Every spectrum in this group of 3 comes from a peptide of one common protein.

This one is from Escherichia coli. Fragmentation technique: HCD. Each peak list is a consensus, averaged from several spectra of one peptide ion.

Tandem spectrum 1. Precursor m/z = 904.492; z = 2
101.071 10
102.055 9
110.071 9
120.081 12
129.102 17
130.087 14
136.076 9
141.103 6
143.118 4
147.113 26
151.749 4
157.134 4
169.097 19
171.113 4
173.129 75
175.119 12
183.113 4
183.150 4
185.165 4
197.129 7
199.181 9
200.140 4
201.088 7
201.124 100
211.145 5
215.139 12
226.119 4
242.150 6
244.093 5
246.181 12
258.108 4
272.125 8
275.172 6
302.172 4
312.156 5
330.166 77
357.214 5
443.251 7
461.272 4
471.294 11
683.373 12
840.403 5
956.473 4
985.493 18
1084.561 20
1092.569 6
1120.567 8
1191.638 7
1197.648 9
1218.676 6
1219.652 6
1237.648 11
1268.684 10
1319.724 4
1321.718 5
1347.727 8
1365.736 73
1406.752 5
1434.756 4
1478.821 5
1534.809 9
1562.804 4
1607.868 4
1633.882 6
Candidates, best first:
* SLELPAIVGTGSVTSQVK + a sodium ion in place of a proton (+21.982 Da) (site open) - 99%
Explained peaks: [(101.071, "Imm-Q"), (102.055, "Imm-E"), (169.097, "y1"), (173.129, "a2"), (183.113, "b2-H2O"), (183.150, "internal-LP-CO"), (201.124, "b2"), (211.145, "internal-LP"), (302.172, "a3"), (312.156, "b3-H2O"), (330.166, "b3"), (443.251, "b4"), (683.373, "y6"), (985.493, "y10"), (1084.561, "y11"), (1197.648, "y12"), (1268.684, "y13"), (1347.727, "y14-H2O"), (1365.736, "y14"), (1478.821, "y15"), (1607.868, "y16")]

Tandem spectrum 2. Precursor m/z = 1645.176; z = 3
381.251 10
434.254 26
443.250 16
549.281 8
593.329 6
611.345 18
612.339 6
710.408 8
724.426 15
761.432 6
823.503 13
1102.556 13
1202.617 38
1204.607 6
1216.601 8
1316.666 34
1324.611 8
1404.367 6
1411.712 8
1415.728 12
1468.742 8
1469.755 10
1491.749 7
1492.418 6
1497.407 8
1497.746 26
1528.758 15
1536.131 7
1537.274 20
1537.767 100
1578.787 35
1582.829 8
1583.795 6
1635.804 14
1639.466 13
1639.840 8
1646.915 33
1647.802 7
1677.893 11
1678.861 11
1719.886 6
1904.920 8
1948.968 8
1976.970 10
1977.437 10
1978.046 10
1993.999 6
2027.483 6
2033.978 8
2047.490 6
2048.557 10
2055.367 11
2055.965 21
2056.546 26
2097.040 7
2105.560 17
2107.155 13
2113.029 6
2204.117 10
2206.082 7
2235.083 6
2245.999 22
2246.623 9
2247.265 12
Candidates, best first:
* SLELPAIVGTGSVTSQVKN(deam)DDYLILDAVNNQVYVNPTNEVIDKMR - 98%
Explained peaks: [(381.251, "internal-PAIV"), (434.254, "y3"), (443.250, "b4"), (549.281, "y4"), (593.329, "b6-H2O"), (611.345, "b6"), (612.339, "b6 iso1"), (724.426, "b7"), (761.432, "y6"), (823.503, "b8"), (1102.556, "y19^2"), (1202.617, "y10"), (1216.601, "y21^2"), (1316.666, "y11"), (1415.728, "y12"), (1468.742, "y25^2"), (1578.787, "y13"), (1583.795, "y27^2"), (1639.466, "precursor-NH3^3"), (1639.840, "b17"), (1647.802, "y28^2"), (1677.893, "y14"), (1904.920, "y33^2"), (1976.970, "y35^2"), (2027.483, "y36^2"), (2033.978, "y17"), (2047.490, "y37-NH3^2"), (2055.965, "y37^2"), (2097.040, "y38-NH3^2"), (2105.560, "y38^2"), (2113.029, "b21"), (2204.117, "y19")]

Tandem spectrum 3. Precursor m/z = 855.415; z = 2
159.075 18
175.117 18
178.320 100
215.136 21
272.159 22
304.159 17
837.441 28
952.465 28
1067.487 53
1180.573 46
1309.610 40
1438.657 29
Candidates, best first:
* SALEELDDEYLKER - 99%
Explained peaks: [(159.075, "b2"), (175.117, "y1"), (272.159, "b3"), (304.159, "y2"), (837.441, "y6"), (952.465, "y7"), (1067.487, "y8"), (1180.573, "y9"), (1309.610, "y10"), (1438.657, "y11")]

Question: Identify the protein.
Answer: Phosphoenolpyruvate-protein phosphotransferase (ptsI, P08839).

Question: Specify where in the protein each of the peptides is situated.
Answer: SALEELDDEYLKER (113-126), SLELPAIVGTGSVTSQVK (196-213), SLELPAIVGTGSVTSQVKNDDYLILDAVNNQVYVNPTNEVIDKMR (196-240).

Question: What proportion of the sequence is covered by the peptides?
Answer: 10% of the protein: 59 of 575 residues.